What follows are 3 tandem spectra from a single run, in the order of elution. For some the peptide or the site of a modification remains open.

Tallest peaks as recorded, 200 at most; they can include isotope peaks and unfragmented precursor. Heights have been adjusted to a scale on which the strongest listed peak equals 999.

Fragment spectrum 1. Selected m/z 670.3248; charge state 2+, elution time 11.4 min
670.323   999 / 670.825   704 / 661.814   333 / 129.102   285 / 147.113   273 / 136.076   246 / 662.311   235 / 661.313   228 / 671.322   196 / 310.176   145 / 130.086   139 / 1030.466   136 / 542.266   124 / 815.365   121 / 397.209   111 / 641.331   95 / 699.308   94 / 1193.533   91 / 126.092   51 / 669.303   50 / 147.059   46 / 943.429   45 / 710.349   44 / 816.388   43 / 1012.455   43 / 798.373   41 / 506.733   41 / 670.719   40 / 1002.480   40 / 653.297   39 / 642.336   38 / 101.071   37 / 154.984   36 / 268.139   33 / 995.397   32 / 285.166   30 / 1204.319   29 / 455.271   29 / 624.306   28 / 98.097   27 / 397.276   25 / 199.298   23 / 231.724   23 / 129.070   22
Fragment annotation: y1 +K 147.11, y2 +Y 310.18, y3 +S 397.21, y5 +C(+71.04)Q 699.31, y6 +V 798.37, b2 +QR 285.17, b4 +QE 542.27, b5 +V 641.33, b6 +C(+71.04) 815.37, b7 +Q 943.43, b8 +S 1030.47, b9 +Y 1193.53, y1-H2O 129.10, y1-NH3 130.09, b2-NH3 268.14, b5-NH3 624.31, b8-H2O 1012.46, b8-H2O++ 506.73, a1 101.07, a8 1002.48, precursor-H2O++ 661.31, precursor-NH3++ 661.81, precursor++ 670.32, imm. Y 136.08, b5 M+1 642.34, precursor-NH3++ M+1 662.31, precursor++ M+1 670.83, precursor++ M+2 671.32
Best candidate: QRQEVC(+71.04)QSYK
Match probability: 0.75
Close rivals: -
Neutral mass: 1338.635 Da

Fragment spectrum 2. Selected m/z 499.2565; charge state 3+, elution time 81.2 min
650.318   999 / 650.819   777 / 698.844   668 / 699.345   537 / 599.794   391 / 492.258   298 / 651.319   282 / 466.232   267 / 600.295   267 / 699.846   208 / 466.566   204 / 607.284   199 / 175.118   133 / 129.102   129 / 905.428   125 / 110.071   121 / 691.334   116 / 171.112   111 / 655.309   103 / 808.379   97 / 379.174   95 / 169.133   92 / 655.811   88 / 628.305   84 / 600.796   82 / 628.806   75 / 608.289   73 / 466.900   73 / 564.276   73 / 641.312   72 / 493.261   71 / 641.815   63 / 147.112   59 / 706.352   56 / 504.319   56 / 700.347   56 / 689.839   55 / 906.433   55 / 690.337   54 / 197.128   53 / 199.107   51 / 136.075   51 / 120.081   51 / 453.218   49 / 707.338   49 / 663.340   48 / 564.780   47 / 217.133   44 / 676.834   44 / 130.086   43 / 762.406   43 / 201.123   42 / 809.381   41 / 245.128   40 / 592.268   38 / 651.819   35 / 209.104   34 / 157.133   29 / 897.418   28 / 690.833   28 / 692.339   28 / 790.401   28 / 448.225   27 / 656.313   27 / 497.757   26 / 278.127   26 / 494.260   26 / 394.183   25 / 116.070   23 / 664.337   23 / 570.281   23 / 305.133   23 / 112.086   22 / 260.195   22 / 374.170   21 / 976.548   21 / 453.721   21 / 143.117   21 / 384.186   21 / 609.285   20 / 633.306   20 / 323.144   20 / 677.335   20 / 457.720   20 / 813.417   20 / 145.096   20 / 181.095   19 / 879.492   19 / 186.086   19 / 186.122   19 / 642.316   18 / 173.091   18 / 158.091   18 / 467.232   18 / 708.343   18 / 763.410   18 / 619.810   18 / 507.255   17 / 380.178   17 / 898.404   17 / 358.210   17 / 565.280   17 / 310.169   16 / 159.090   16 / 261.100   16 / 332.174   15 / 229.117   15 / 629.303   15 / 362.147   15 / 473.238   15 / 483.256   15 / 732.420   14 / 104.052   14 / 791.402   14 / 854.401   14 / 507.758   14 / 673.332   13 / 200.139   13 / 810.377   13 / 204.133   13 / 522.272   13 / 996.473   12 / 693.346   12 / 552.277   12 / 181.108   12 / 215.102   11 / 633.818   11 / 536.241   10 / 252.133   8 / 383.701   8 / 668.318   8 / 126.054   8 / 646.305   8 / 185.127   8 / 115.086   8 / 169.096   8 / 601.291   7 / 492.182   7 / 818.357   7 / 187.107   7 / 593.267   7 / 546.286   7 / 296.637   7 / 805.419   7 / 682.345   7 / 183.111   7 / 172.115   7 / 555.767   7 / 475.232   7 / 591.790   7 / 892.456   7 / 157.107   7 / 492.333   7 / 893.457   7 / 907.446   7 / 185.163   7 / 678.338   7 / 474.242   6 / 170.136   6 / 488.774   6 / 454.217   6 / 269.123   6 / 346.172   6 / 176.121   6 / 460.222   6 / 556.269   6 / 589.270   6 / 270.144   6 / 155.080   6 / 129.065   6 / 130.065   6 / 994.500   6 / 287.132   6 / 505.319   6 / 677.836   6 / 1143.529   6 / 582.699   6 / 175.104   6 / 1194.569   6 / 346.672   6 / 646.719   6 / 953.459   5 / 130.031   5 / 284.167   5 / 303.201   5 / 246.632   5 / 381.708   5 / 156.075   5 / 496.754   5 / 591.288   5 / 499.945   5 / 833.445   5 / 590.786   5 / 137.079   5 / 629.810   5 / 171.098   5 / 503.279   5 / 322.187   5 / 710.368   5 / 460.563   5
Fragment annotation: none
Best candidate: no confident match
Neutral mass: 1494.748 Da

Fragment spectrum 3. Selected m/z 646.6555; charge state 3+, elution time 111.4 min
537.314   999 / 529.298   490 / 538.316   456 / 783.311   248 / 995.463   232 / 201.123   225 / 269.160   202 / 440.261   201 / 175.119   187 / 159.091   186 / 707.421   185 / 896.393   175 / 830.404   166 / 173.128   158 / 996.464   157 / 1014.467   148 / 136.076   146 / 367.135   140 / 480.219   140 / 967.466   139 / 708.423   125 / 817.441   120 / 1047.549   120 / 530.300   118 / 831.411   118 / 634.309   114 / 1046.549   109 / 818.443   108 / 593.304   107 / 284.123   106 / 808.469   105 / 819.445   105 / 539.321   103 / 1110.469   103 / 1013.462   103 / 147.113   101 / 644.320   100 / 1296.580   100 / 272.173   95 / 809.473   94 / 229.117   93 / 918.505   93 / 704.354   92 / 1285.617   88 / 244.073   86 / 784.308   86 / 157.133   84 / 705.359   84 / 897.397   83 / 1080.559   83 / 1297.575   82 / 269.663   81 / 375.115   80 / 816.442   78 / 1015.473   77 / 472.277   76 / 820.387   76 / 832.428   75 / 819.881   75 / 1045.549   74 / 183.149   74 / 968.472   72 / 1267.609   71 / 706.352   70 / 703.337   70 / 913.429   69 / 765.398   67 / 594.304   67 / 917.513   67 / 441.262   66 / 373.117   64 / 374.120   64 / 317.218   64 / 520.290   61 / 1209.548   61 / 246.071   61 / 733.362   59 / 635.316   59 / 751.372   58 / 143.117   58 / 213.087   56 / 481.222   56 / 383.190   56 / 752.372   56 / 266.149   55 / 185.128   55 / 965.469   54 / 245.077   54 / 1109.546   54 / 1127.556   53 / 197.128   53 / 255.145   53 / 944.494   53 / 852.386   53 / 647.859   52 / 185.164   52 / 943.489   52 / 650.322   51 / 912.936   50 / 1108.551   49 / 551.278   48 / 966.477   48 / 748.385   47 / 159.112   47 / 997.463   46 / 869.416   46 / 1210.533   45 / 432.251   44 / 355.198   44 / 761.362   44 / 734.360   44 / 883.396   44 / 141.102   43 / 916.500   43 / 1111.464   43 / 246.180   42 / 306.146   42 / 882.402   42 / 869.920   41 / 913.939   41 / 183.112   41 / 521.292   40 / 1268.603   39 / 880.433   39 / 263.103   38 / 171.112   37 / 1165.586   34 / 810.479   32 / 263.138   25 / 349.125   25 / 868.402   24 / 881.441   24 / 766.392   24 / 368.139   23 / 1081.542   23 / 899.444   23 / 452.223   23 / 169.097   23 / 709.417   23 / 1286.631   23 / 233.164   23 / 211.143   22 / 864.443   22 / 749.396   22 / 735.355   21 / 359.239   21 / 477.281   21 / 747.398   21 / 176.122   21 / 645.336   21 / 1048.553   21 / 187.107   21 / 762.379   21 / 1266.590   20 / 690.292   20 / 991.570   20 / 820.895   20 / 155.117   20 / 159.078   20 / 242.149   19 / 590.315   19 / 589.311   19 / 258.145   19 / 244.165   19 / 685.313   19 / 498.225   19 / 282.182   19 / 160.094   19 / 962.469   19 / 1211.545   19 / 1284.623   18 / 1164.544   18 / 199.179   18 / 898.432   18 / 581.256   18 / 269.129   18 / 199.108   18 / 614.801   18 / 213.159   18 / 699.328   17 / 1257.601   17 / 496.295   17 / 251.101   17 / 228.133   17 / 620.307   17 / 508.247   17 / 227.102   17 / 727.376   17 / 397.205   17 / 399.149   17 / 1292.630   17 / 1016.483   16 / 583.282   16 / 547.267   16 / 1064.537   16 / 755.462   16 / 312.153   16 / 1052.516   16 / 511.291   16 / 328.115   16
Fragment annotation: y1 +K 147.11, y2 +V 246.18, y3 +A 317.22, y3++ 159.11, y4 +D 432.25, y5 +P 529.30, y6 +D 644.32, y7 +W 830.40, y8 +I 943.49, y11 +D(+21.98)LV 1292.63, y15++ 819.88, y16++ +V 869.42, y17++ +S 912.94, b2 +IS 201.12, b8 783.31, b9 +L 896.39, b10 +V 995.46, b11 +I 1108.55, y5-H2O 511.29, b2-H2O 183.11, b3-H2O 282.18, a2 173.13, a9 868.40, a10 967.47, a11 1080.56, internal PDA 284.12, internal DPD 328.12, internal PDAV 383.19, internal DPDA 399.15, imm. W 159.09, imm. W M+1 160.09, y5 M+1 530.30, b8 M+1 784.31, y15++ M+1 820.39, y15++ M+2 820.90, y7 M+1 831.41, y16++ M+1 869.92, b9 M+1 897.40, y8 M+1 944.49, a10 M+1 968.47, b10 M+1 996.46, b10 M+2 997.46, b11 M+1 1109.55
Best candidate: ISVGSDSDLVIWDPDAVK plus a sodium ion in place of a proton (+21.982 Da), site not determined
Match probability: 0.90
Close rivals: -
Neutral mass: 1936.945 Da

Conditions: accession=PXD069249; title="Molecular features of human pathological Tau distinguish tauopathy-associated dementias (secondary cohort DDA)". Organism of origin: Homo sapiens. Pathological Tau was isolated from post-mortem brain tissue of people with different tauopathies to find disease-specific molecular features. This subset compares progressive supranuclear palsy, corticobasal degeneration and Pick's disease in one brain region (Brodmann area 39). Recorded for this sample: material: brain tissue, Brodmann area 39; extract: sarkosyl-insoluble fraction; clinical group: progressive supranuclear palsy. Protein digestion was performed with trypsin. The spectra come from Q Exactive HF, and fragmentation was by HCD.